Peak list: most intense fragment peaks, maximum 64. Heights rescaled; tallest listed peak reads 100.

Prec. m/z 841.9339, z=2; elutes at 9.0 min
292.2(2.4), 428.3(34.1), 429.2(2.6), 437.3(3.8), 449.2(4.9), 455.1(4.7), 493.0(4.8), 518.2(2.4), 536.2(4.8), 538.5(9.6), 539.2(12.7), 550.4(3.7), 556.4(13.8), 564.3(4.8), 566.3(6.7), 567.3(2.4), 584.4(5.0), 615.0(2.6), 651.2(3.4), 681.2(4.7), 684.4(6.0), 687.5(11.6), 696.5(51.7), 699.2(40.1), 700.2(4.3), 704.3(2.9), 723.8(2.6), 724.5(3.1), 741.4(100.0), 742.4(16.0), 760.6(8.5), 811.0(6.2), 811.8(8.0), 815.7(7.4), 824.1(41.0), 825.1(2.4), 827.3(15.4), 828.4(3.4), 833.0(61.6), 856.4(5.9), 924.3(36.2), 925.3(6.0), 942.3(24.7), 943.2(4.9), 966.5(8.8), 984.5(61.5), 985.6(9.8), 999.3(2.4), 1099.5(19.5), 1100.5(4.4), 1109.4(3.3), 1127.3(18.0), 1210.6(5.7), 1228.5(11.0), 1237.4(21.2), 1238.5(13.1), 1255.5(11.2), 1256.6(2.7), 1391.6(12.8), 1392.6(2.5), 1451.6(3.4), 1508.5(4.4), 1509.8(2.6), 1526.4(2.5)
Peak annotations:
292.2	b2
428.3	y4
429.2	y4 13C
437.3	b3-H2O
455.1	b3
539.2	y5-NH3
550.4	y10²⁺
556.4	y5
566.3	b4-H2O
584.4	b4
615.0	y11²⁺
681.2	b5-H2O
684.4	y6
687.5	y12-H2O²⁺
696.5	y12²⁺
699.2	b5
700.2	b5 13C
741.4	y7
742.4	y7 13C
760.6	y13²⁺
827.3	b6
828.4	b6 13C
833.0	precursor-H2O²⁺
856.4	y8
924.3	b7-H2O
942.3	b7
943.2	b7 13C
966.5	y9-H2O
984.5	y9
985.6	y9 13C
999.3	b8
1099.5	y10
1100.5	y10 13C
1109.4	b9-H2O
1127.3	b9
1210.6	y11-H2O
1228.5	y11
1237.4	b10-H2O
1255.5	b10
1256.6	b10 13C
1391.6	y12
1392.6	y12 13C
1451.6	b12
1508.5	b13
Proposed sequence: YKYEDKDGKQPVGR [99%]
PTMs: none | Calculated monoisotopic mass: 1681.8424 Da | Matched intensity: 84% | Bond coverage: 12 of 13 | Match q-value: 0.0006 | Observed mass: 1681.853 Da | Residues the ladder does not order: P11-V12

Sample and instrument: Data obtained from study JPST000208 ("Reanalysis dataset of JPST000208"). The sample was prepared from Homo sapiens. Recorded for this sample: material: cultured cells; health: colorectal cancer; mixed cell lines: SW480 (non-metastatic) and SW620 (metastatic). The digesting enzyme was trypsin. What were the spectra measured on? LTQ Orbitrap Velos. The fragment scans are low resolution (about ±0.5 m/z).